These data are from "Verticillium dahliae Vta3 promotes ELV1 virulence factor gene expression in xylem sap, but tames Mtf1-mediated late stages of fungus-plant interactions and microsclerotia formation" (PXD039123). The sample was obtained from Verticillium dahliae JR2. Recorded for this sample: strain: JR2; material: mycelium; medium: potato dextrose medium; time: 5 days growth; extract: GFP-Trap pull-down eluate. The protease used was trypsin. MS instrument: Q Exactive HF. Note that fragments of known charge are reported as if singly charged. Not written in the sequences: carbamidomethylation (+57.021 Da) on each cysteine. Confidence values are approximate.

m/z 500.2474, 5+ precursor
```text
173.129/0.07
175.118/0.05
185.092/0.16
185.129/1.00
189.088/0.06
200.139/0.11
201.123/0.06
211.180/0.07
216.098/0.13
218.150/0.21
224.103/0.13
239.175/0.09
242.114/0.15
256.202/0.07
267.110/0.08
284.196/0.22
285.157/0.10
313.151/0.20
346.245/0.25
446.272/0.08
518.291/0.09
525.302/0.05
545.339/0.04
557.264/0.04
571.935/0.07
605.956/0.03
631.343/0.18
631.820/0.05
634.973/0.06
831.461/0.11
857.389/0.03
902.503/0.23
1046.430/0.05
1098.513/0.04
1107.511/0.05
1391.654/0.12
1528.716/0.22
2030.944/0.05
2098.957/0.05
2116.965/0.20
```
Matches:
1. AIVPSGASTGQHEACELRDGDKAK, 99%
Intensity explained: 79%
Bonds covered: 11 of 23
From protein: Enolase (BJF96_g7533, A0A2J8FR21)
Residues: 33-56
Measured neutral mass: 2496.201 Da
Annotated peaks: 185.13 [b2], 346.25 [y3], 902.50 [y8], 284.20 [b3], 1528.72 [y13], 218.15 [y2], 2116.97 [y20], 313.15 [int PSGA], 185.09 [int PS], 242.11 [int PSG], 224.10 [int PSG-H2O], 216.10 [int SGA], 1391.65 [y12], 200.14 [y2-H2O], 518.29 [y5], 267.11 [int HE], 256.20 [a3], 571.94 [y15(3+)], 201.12 [y2-NH3], 189.09 [int ST], 1107.51 [y21(2+)], 525.30 [b6], 2098.96 [y20-H2O], 1098.51 [y21-H2O(2+)], 857.39 [y15(2+)]